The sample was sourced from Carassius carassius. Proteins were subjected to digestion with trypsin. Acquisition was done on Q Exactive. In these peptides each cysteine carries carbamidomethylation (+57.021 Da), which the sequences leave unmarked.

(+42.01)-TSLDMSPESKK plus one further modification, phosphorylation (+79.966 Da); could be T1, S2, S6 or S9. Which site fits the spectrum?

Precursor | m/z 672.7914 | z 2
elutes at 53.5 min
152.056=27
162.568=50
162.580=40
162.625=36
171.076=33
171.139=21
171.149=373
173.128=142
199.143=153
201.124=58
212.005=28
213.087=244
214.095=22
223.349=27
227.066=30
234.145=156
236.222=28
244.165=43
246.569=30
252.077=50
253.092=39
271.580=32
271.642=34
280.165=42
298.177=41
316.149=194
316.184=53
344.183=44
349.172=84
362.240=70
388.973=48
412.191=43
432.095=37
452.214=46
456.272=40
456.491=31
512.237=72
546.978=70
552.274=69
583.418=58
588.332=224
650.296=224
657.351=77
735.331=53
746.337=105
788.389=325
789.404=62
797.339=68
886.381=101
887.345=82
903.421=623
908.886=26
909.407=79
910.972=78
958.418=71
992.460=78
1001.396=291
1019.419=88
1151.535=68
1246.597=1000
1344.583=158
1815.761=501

The evidence from y3 at 362.240 and y5 at 588.332 fits S6 and not S9. b3 at 344.183, y7 at 886.381 and y8 at 1001.396: consistent with S6, not with S2. The ions b3 at 344.183, y7 at 886.381 and y8 at 1001.396 fit S6 and not T1. Localized to S6: (+42.01)-TSLDMS(+79.97)PESKK.

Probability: 98%
Fragment assignments:
y3 +SKK	362.240
y5 +PE	588.332
y7 +MS(+79.97)	886.381
y8 +D	1001.396
b3 +(+42.01)-TSL	344.183
y6-H3PO4	657.351
y7-H3PO4	788.389
y8-H3PO4	903.421
y8-H3PO4²⁺	452.214
y10-H3PO4²⁺	552.274
b2-H2O	213.087
a3	316.184
precursor	1344.583
int. SLD	316.149
Likely also present: VVSTGGHDLESGEFSYDSK/3 at m/z 671.97, with b2 199.143, y2 234.145, y3 349.172, y4 512.237, y6 746.337, y17 1815.761